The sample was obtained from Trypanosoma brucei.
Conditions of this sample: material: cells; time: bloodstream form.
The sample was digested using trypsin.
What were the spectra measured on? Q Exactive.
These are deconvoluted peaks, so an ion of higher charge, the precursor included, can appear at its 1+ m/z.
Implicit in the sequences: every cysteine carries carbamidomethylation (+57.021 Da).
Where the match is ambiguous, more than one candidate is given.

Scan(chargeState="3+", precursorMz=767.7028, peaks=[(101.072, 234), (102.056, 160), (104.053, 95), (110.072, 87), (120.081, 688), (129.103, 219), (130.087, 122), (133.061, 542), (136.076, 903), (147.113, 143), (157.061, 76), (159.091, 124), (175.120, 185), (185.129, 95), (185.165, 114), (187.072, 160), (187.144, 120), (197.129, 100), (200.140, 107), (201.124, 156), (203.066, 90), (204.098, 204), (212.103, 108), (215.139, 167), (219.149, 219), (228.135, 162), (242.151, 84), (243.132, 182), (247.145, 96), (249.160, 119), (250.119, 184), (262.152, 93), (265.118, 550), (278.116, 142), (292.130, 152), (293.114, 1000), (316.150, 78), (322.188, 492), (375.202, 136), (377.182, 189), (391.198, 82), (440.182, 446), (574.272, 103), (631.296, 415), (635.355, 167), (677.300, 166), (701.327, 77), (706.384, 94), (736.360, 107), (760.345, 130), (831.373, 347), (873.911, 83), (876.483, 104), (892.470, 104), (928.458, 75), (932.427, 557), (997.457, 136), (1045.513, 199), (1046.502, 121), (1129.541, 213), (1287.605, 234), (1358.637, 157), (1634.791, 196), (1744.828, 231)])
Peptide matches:
1. YEFVQYIANQLTAEGHDFR (0.99)
Calculated monoisotopic mass: 2300.0862 Da | Precursor mass error: +0.2 ppm | Intensity explained: 69% | Bond coverage: 14 of 18 | From protein: Ribose-phosphate pyrophosphokinase, putative (Tb05.27M3.210, Q57Z76) | Residues: 426-444
Fragment annotation: 293.11: b2 | 136.08: imm. Y | 120.08: imm. F | 932.43: y8 | 265.12: a2 | 322.19: y2 | 440.18: b3 | 631.30: y5 | 831.37: y7 | 101.07: imm. Q | 1287.61: y11 | 1744.83: y15-H2O | 219.15: internal FV-CO | 1045.51: y9 | 1634.79: y14 | 175.12: y1 | 215.14: internal LT | 228.14: internal VQ | 102.06: imm. E | 187.07: internal EG | 1358.64: y12 | 292.13: internal QY | 375.20: internal FVQ | 997.46: b8-NH3 | 760.35: y6 | 187.14: internal LT-CO | 736.36: y13^2 | 200.14: internal VQ-CO | 574.27: y4 | 197.13: internal LT-H2O | 247.15: internal FV | 185.13: internal IA | 110.07: imm. H | 242.15: internal QL | 391.20: internal VQY | 316.15: y5^2